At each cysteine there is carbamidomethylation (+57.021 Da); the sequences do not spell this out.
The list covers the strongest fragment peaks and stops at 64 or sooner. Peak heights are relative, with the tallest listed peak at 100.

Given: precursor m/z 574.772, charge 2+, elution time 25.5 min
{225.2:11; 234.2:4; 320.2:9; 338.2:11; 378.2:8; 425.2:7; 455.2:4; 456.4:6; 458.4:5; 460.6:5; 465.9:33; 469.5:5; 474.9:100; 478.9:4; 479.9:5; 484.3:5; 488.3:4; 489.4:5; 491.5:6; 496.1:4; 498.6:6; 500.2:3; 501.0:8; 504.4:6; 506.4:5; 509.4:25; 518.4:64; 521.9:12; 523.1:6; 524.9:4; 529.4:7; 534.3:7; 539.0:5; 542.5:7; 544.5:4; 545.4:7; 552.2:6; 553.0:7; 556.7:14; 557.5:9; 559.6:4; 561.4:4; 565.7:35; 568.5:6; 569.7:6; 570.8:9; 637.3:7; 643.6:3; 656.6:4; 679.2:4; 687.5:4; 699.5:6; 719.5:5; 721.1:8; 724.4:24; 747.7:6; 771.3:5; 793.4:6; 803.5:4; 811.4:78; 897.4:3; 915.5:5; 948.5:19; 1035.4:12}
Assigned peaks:
ion	m/z
y2	234.2
b3-H2O	320.2
b3	338.2
y4	378.2
b4	425.2
y9-H2O++	465.9
y9++	474.9
a5	484.3
y5-H2O	488.3
y5	506.4
y10-H2O++	509.4
y10++	518.4
parent-H2O++	565.7
y6	637.3
y7	724.4
b7	771.3
y8-H2O	793.4
y8	811.4
b9-H2O	897.4
b9	915.5
y9	948.5
y10	1035.4
Proposed peptide: ISHSSMQGSSK, probability 99%
Modifications: none | Intensity explained: 66% | Backbone bonds with an ion: 8 of 10 | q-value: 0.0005 | From protein: Lamin isoform X1 (LMNA, A0ABM5F3T8) | Residues: 483-493 | Organism: Pogona vitticeps | Precursor neutral mass: 1147.529 Da

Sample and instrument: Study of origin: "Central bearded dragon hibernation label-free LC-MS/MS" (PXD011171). Material from Pogona vitticeps was analysed. Proteins were proteolysed with trypsin. Analysis was carried out on Orbitrap Fusion Lumos. Fragments were measured at unit resolution, so match them within 0.5 m/z.